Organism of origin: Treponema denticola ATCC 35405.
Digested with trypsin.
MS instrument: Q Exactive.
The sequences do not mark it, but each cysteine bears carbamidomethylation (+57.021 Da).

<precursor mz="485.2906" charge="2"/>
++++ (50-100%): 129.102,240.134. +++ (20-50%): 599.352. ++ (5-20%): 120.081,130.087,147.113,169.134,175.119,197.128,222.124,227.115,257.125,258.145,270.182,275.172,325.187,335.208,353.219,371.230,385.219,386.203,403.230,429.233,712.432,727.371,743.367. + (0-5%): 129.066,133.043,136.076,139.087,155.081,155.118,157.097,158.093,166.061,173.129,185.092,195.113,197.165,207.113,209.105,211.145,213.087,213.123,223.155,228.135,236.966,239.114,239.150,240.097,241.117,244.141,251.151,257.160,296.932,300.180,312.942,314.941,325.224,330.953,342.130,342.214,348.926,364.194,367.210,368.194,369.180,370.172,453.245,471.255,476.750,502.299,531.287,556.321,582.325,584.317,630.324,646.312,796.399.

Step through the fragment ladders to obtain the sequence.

The precursor m/z of 485.2906 at charge 2+ translates to a neutral mass of 968.567 Da.

y-ion ladder, read starting at the C-terminus, from H2O plus a proton (19.018):
y1 147.113: +128.095 = K
y2 275.172: +128.059 = Q
y3 403.230: +128.058 = Q
y4 502.299: +99.069 = V
y5 599.352: +97.053 = P
y6 712.432: +113.080 = L/I
Spacing between the final y ion and MH+: 257.14 = a gap (could be E + K, or R + T, in either order)

With a proton (1.007) as the starting point, the b ladder from the N-terminus reads:
b2 258.145: +257.138 = a gap (could be E + K, or R + T, in either order)
b3 371.230: +113.085 = L/I

So far the sequence reads [257.138]LPVQQK, with masses in place of the unread parts. Each L may be isoleucine.

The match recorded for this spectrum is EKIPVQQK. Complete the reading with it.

257.138 Da is EK, whose residues add up to 257.138.
Total: 968.565 Da calculated, 968.567 Da from the precursor.

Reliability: almost certain, 99%
Peak labels: y(1)-H2O 129.102, y(1)-NH3 130.087, y(1) 147.113, b(2)-H2O 240.134, b(2)-NH3 241.117, y(2)-H2O 257.160, b(2) 258.145, y(2) 275.172, y(5)^2+ 300.180, internal PVQ 325.187, b(3)-H2O 353.219, b(3) 371.230, y(3)-H2O 385.219, y(3)-NH3 386.203, y(3) 403.230, internal PVQQ 453.245, y(4) 502.299, y(5)-NH3 582.325, y(5) 599.352, y(6) 712.432